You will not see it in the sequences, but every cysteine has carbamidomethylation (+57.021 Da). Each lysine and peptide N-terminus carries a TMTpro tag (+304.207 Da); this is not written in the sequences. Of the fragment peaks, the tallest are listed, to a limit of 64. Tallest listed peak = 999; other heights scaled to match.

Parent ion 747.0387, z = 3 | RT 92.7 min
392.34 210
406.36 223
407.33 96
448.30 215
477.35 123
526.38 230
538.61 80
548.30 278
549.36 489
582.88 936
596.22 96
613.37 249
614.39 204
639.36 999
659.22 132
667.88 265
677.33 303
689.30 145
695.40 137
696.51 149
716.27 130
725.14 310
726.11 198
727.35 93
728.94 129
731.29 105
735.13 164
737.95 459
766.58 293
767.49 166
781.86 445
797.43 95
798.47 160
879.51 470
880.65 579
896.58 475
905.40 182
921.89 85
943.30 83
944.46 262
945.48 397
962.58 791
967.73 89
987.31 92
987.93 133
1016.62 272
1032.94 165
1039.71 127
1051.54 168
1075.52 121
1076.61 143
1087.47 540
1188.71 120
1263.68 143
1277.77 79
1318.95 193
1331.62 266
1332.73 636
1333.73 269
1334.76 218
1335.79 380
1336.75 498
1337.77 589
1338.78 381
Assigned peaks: b1+ at 392.34; y3+ at 448.30; y9++ at 538.61; y4+ at 549.36; b8++ at 582.88; b9++ at 639.36; b10++ at 667.88; y5+ at 677.33; b4+ at 689.30; b12++ at 781.86; b14++ at 896.58; y7+ at 905.40; y8+ at 962.58; b15-H2O++ at 967.73; b16++ at 1032.94; b7+ at 1051.54; y9+ at 1075.52; y10+ at 1188.71; b9+ at 1277.77
Shortlist: {"SPAESCDLLGDIQTCIR": 0.99}
PTMs: only the fixed ones | Chemical formula: C86[13C]7H156N24[15N]2O33S2 | Monoisotopic mass: 2238.0945 Da | Precursor mass error: -0.1 ppm | Explained intensity: 36% | Organism: Homo sapiens | Precursor neutral mass: 2238.094 Da | Residues the ladder does not order: P2-E4, S5-D7, D11-I12, C15-I16

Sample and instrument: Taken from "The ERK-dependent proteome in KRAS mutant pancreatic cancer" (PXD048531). Organism: Homo sapiens. The digestion used trypsin. MS/MS on Orbitrap Fusion Lumos, fragmentation by CID. Low-resolution MS/MS; allow 0.5 m/z on fragment masses.